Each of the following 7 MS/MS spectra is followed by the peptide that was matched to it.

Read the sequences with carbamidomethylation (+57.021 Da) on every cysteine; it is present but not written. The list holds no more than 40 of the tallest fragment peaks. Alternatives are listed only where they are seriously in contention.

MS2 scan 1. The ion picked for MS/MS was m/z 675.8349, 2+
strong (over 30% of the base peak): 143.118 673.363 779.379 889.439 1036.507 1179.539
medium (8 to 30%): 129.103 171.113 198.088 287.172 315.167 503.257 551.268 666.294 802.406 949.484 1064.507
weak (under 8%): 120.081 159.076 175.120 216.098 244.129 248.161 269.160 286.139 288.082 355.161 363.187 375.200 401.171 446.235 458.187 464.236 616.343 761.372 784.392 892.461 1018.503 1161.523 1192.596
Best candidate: ASGVFSEGLGAAER
Assignment confidence: 99%
Next best: none close
Chemical formula: C57H91N17O21
Mass error: -1.7 ppm
Assigned peaks:
120.081 immonium F
143.118 internal-GL-CO
159.076 b2
171.113 internal-GL
175.120 y1
198.088 b3-H2O
216.098 b3
244.129 internal-SGV
287.172 a4
315.167 b4
375.200 y3
446.235 y4
503.257 y5
616.343 y6
673.363 y7
784.392 y8-H2O
802.406 y8
889.439 y9
1018.503 y10-H2O
1036.507 y10
1192.596 y12

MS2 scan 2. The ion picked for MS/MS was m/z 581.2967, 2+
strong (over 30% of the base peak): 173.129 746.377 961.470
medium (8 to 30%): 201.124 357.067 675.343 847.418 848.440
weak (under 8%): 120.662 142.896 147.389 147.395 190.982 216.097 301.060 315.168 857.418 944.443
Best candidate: TVNTASNIEGR
Assignment confidence: 90%
Next best: none close
Chemical formula: C46H80N16O19
Mass error: +0.2 ppm
Assigned peaks:
173.129 a2
201.124 b2
216.097 internal-NT
315.168 b3
675.343 y6
746.377 y7
847.418 y8
944.443 y9-NH3
961.470 y9

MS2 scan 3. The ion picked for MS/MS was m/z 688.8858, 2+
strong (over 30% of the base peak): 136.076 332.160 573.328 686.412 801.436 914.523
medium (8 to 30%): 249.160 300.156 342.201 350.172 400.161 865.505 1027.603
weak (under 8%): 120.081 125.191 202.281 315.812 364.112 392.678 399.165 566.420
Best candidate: VSYIIDLPEISK
Assignment confidence: 90%
Next best: none close
Chemical formula: C64H105N13O20
Mass error: -2.1 ppm
Assigned peaks:
136.076 immonium Y
332.160 b3-H2O
342.201 internal-IID
350.172 b3
573.328 y5
686.412 y6
801.436 y7
914.523 y8
1027.603 y9

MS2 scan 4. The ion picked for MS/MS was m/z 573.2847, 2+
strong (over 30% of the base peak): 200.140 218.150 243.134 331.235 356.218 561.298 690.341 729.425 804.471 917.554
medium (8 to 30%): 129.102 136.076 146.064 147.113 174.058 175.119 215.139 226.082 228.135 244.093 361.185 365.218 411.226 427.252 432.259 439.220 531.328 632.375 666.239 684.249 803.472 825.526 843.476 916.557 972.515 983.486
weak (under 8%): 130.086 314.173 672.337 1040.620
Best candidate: (+42.01)-MENPTVSGLR
Assignment confidence: 99%
Next best: none close
Chemical formula: C47H80N14O17S
Mass error: +0.2 ppm
Assigned peaks:
146.064 a1
174.058 b1
175.119 y1
365.218 y7++
432.259 y4
531.328 y5
632.375 y6
729.425 y7
843.476 y8
972.515 y9

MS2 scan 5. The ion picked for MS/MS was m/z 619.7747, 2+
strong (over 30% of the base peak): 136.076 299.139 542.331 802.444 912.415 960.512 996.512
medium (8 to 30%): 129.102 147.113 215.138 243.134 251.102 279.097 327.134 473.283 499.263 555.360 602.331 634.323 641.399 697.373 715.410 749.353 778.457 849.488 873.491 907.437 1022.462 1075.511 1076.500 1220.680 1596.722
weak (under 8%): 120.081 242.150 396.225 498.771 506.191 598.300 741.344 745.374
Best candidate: YYYDGDMIAK
Assignment confidence: 90%
Next best: none close
Chemical formula: C57H79N11O18S
Mass error: +1.9 ppm
Assigned peaks:
129.102 y1-H2O
136.076 immonium Y
147.113 y1
299.139 a2
327.134 b2
634.323 y6
749.353 y7
912.415 y8

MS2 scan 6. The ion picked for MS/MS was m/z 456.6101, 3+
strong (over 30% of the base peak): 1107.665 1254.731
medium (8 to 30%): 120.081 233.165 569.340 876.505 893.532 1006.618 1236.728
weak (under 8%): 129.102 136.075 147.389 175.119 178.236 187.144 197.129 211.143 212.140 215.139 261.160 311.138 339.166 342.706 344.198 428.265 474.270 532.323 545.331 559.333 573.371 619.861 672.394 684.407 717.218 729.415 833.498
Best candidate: LFTLPARPIPSR
Assignment confidence: 99%
Next best: none close
Chemical formula: C64H106N18O15
Mass error: -0.0 ppm
Assigned peaks:
120.081 immonium F
175.119 y1
187.144 internal-TL-CO
197.129 internal-TL-H2O
211.143 internal-LP
215.139 internal-TL
233.165 a2
261.160 b2
344.198 b3-H2O
545.331 b10-NH3++
569.340 y5
684.407 parent++
876.505 y8-NH3
893.532 y8
1006.618 y9
1107.665 y10
1236.728 y11-H2O
1254.731 y11

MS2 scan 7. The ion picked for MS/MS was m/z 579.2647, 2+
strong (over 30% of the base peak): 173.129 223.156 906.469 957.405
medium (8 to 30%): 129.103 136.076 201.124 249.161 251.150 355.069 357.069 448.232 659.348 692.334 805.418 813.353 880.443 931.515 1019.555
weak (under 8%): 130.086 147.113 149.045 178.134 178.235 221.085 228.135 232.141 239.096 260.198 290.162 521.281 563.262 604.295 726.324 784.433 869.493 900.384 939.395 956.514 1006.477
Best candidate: SLGSSYDWSR
Assignment confidence: 99%
Next best: none close
Chemical formula: C50H72N14O18
Mass error: -0.0 ppm
Assigned peaks:
136.076 immonium Y
173.129 a2
201.124 b2
448.232 y3
563.262 y4
726.324 y5
813.353 y6
900.384 y7
939.395 y8-H2O
957.405 y8

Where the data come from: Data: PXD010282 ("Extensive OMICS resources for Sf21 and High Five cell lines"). Species listed for the study: Spodoptera frugiperda and Trichoplusia ni. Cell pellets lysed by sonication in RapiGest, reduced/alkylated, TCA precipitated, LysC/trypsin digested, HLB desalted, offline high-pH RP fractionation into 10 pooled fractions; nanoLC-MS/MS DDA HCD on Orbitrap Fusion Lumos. The sample was digested using trypsin. Note that fragments of known charge are reported as if singly charged.